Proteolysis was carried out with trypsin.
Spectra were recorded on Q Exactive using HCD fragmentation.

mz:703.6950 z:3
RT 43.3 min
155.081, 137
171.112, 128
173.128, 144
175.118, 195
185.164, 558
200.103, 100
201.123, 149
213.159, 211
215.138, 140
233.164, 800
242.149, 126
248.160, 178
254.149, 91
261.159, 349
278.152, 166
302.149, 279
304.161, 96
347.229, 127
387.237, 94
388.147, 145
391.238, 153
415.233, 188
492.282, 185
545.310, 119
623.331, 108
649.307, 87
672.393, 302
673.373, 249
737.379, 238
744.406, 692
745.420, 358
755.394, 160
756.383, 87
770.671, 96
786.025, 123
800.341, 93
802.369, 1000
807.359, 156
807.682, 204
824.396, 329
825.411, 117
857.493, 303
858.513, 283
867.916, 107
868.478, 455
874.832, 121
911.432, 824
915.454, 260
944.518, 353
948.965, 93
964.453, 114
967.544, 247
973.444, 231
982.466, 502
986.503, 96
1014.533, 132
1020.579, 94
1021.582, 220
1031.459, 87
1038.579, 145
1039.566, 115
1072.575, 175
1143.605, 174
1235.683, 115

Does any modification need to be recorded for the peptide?
No, nothing to report.

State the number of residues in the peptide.
Its length is 21 residues.

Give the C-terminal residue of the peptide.
K, that is, lysine.

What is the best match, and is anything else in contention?
VLPGFLGGSADLASSNMTLMK, 0.99

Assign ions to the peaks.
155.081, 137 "unassigned"
171.112, 128 "unassigned"
173.128, 144 "unassigned"
175.118, 195 "unassigned"
185.164, 558 "a2"
200.103, 100 "unassigned"
201.123, 149 "unassigned"
213.159, 211 "b2"
215.138, 140 "unassigned"
233.164, 800 "unassigned"
242.149, 126 "unassigned"
248.160, 178 "unassigned"
254.149, 91 "unassigned"
261.159, 349 "unassigned"
278.152, 166 "y2"
302.149, 279 "internal PGF"
304.161, 96 "unassigned"
347.229, 127 "unassigned"
387.237, 94 "unassigned"
388.147, 145 "unassigned"
391.238, 153 "y3"
415.233, 188 "internal LPGF"
492.282, 185 "y4"
545.310, 119 "unassigned"
623.331, 108 "y5"
649.307, 87 "unassigned"
672.393, 302 "unassigned"
673.373, 249 "unassigned"
737.379, 238 "y6"
744.406, 692 "unassigned"
745.420, 358 "unassigned"
755.394, 160 "unassigned"
756.383, 87 "unassigned"
770.671, 96 "unassigned"
786.025, 123 "unassigned"
800.341, 93 "unassigned"
802.369, 1000 "unassigned"
807.359, 156 "y7-NH3"
807.682, 204 "unassigned"
824.396, 329 "y7"
825.411, 117 "unassigned"
857.493, 303 "unassigned"
858.513, 283 "unassigned"
867.916, 107 "unassigned"
868.478, 455 "unassigned"
874.832, 121 "unassigned"
911.432, 824 "y8"
915.454, 260 "unassigned"
944.518, 353 "unassigned"
948.965, 93 "y19 2+"
964.453, 114 "y9-H2O"
967.544, 247 "unassigned"
973.444, 231 "unassigned"
982.466, 502 "y9"
986.503, 96 "unassigned"
1014.533, 132 "b11"
1020.579, 94 "unassigned"
1021.582, 220 "unassigned"
1031.459, 87 "unassigned"
1038.579, 145 "unassigned"
1039.566, 115 "unassigned"
1072.575, 175 "unassigned"
1143.605, 174 "unassigned"
1235.683, 115 "unassigned"

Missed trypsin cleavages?
Missed sites: 0.

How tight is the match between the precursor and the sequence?
The m/z calculates to 703.6955, so the error is -0.7 ppm.

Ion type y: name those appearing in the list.
y2, y3, y4, y5, y6, y7, y8, y9 and y19.